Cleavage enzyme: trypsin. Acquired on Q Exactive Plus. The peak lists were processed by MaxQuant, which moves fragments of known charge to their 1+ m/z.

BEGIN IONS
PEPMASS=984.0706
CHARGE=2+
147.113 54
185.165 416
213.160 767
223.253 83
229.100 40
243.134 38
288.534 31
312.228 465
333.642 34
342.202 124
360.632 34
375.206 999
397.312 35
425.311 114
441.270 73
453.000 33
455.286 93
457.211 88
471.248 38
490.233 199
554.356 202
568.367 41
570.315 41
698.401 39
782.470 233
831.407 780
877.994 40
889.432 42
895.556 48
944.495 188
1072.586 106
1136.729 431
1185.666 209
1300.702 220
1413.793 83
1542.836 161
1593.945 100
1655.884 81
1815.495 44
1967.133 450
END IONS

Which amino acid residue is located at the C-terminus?
Lysine, i.e. K.

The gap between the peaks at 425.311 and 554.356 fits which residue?
A residue mass of 129.043, that of glutamate (E), matches the observed gap of 129.045.

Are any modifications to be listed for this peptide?
The answer is no.

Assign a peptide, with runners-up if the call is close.
LVVLELDLKIPMIDPMK
Est. probability: 0.99

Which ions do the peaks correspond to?
147.11 is y1 | 185.17 is a2 | 213.16 is b2 | 229.10 is int PM | 243.13 is int LE | 312.23 is b3 | 342.20 is int VLE | 375.21 is y3 | 425.31 is b4 | 441.27 is int VVLE | 455.29 is int VLEL | 457.21 is int PMID | 471.25 is int LELD | 490.23 is y4 | 554.36 is b5 | 698.40 is y12-18(2+) | 782.47 is b7 | 831.41 is y7 | 877.99 is y15(2+) | 895.56 is b8 | 944.50 is y8 | 1072.59 is y9 | 1136.73 is b10 | 1185.67 is y10 | 1300.70 is y11 | 1413.79 is y12 | 1542.84 is y13 | 1655.88 is y14 | 1967.13 is precursor

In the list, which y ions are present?
y1, y3, y4, y7, y8, y9, y10, y11, y12, y13, y14 and y15.